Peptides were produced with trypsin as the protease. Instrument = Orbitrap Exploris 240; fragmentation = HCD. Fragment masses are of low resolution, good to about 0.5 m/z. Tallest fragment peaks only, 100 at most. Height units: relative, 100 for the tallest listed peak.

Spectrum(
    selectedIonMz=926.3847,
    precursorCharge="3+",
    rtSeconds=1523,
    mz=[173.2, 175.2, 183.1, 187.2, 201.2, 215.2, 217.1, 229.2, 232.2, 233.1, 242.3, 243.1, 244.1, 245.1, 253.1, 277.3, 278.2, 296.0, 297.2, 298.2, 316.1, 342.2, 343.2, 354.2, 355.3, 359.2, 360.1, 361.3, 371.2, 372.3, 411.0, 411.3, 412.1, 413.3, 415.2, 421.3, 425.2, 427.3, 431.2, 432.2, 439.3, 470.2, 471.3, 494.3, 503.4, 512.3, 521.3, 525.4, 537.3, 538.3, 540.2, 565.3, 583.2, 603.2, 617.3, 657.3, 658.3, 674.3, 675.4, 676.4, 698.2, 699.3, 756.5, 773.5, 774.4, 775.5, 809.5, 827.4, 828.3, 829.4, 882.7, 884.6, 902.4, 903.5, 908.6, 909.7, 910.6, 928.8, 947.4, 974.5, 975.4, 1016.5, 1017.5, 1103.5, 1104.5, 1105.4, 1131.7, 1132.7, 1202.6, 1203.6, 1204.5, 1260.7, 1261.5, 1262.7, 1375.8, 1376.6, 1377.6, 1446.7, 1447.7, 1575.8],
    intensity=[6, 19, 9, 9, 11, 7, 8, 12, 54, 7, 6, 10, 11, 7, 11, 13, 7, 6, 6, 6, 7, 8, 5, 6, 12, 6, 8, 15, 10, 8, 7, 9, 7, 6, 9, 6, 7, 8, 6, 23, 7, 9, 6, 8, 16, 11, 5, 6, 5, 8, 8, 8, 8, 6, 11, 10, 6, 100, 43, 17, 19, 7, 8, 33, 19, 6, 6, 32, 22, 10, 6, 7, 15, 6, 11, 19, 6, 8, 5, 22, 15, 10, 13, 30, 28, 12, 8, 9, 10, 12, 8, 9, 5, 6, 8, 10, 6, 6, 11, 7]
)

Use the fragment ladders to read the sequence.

Precursor: m/z 926.3847; charge: 3+; neutral mass: 2776.132 Da.

The y-ion series, read from the C-terminus, with a start of 19.018 (water plus a proton):
y1 175.2: +156.2 = R
y2 232.2: +57.0 = G
y3 361.3: +129.1 = E
y4 432.2: +70.9 = A
y5 503.4: +71.2 = A
y6 617.3: +113.9 = N
y7 674.3: +57.0 = G
y8 773.5: +99.2 = V
y9 902.4: +128.9 = E
y10 1016.5: +114.1 = N
y11 1131.7: +115.2 = D
y12 1260.7: +129.0 = E
y? 1446.7: +186.0 = a gap that may be W, or A + D, or E + G, or S + V (this step gives no order)
y? 1575.8: +129.1 = E
From the end of the y ladder to the whole peptide (MH+): 1201.3 = a stretch that the mass alone does not identify

We read the b series from the N-terminus, starting from a proton (1.007):
b? 296.0: +295.0 = a stretch that the mass alone does not identify
b? 411.3: +115.3 = D
b? 512.3: +101.0 = T
b? 583.2: +70.9 = A
b? 698.2: +115.0 = D
b? 827.4: +129.2 = E
b? 974.5: +147.1 = F
b? 1103.5: +129.0 = E
b? 1202.6: +99.1 = V

Sequence with mass gaps: <gap 295.0>DTADEFEVE<gap 186.0>EDNEVGNAAEGR.

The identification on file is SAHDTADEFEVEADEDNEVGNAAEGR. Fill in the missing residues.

295.0 Da is SAH, whose residues add up to 295.128.
186.0 Da is AD, whose residues add up to 186.064.
Peptide mass: 2776.133 Da (calculated).

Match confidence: 99%
What each peak is: 175.2: y1, 215.2: y2-17, 232.2: y2, 296.0: b3, 361.3: y3, 411.3: b4, 432.2: y4, 494.3: b5-18, 503.4: y5, 512.3: b5, 565.3: b6-18, 583.2: b6, 617.3: y6, 674.3: y7, 675.4: y7 iso1, 698.2: b7, 699.3: b7 iso1, 756.5: y8-17, 773.5: y8, 774.4: y8 iso1, 827.4: b8, 828.3: b8 iso1, 902.4: y9, 903.5: y9 iso1, 974.5: b9, 975.4: b9 iso1, 1016.5: y10, 1103.5: b10, 1131.7: y11, 1202.6: b11, 1260.7: y12, 1261.5: y12 iso1, 1446.7: y14, 1575.8: y15